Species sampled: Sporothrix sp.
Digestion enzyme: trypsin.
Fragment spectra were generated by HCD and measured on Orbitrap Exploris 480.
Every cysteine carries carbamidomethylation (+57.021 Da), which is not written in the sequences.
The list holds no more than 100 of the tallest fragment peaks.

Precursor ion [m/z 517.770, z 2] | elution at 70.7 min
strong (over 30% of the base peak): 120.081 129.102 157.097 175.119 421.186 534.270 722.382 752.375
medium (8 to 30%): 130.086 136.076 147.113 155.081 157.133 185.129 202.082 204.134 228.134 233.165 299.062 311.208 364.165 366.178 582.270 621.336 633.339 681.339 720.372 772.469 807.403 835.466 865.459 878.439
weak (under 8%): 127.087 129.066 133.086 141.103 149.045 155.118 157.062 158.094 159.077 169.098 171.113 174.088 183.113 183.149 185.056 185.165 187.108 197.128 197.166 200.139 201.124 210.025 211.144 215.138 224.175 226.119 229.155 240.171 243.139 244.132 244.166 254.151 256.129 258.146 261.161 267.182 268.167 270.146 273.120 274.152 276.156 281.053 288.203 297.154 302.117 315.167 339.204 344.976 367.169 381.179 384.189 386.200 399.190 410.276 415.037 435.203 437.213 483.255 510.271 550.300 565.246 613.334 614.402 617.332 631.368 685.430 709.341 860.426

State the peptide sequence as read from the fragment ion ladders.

Precursor at m/z 517.770 and 2+, hence neutral mass 1033.525 Da.

y series, read from the C-terminus, beginning at water plus a proton (19.018):
y1 147.113: +128.095 = K
y2 204.134: +57.021 = G
y3 364.165: +160.031 = C(+57.02)
y4 421.186: +57.021 = G
y5 534.270: +113.084 = L/I
y6 633.339: +99.069 = V
y7 720.372: +87.033 = S
y8 807.403: +87.031 = S
y9 878.439: +71.036 = A
MH+ - last y ion: 156.09 = a gap, perhaps R, or G + V

b series, N-terminal residue first, counted from a proton (1.007):
b(n) 157.097: +156.090 = a gap, perhaps R, or G + V
b(n) 228.134: +71.037 = A
b(n) 315.167: +87.033 = S

These steps get as far as {156.090}ASSVLGCGK, leaving the gaps open. Each L may be isoleucine.

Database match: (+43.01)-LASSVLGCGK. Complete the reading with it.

(+43.01)-L weighs 156.090, for the gap of 156.090.
Its calculated mass is 1033.523 Da, and the precursor gives 1033.525.

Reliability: probable
Explained peaks:
| m/z | ion |
|---|---|
| 147.113 | y1 |
| 204.134 | y2 |
| 364.165 | y3 |
| 421.186 | y4 |
| 534.270 | y5 |
| 633.339 | y6 |
| 720.372 | y7 |
| 807.403 | y8 |
| 878.439 | y9 |
| 157.097 | b1 |
| 228.134 | b2 |
| 315.167 | b3 |
| 130.086 | y1-NH3 |
| 187.108 | y2-NH3 |
| 860.426 | y9-H2O |
| 297.154 | b3-H2O |
| 384.189 | b4-H2O |
| 483.255 | b5-H2O |
| 129.102 | a1 |
| 200.139 | a2 |